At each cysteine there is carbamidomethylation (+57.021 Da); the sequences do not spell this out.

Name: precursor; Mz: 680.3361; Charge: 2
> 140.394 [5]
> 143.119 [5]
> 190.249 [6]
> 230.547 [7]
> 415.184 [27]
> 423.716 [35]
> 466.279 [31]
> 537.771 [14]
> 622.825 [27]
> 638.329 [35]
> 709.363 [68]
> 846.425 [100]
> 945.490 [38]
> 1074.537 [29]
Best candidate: DGIEVHAGDKYR [0.99]
Theoretical neutral mass: 1358.6579 Da
Precursor mass error: -0.2 ppm
Organism: Mus musculus
Order not fixed by the main ion series: G2-I3, G8-D9, K10-R12
Fragment assignments: 415.184: b4, 423.716: y7²⁺, 466.279: y3, 537.771: y9²⁺, 622.825: y11²⁺, 638.329: y5, 709.363: y6, 846.425: y7, 945.490: y8, 1074.537: y9

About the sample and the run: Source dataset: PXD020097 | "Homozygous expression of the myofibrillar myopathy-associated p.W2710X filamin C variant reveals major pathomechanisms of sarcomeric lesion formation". The sample analysed here came from Mus musculus. The study examines homozygous knock-in mice carrying the myofibrillar myopathy-associated filamin C p.W2711X truncation to uncover mechanisms of sarcomeric lesion formation. Type I and type II fibers were laser-microdissected from soleus muscle of homozygous and wild-type mice and compared by label-free spectral-counting proteomics. Conditions of this sample: material: soleus muscle fiber sarcoplasm, laser-microdissected; extract: tryptic digest. Digestion enzyme: trypsin. For these measurements the instrument was Q Exactive.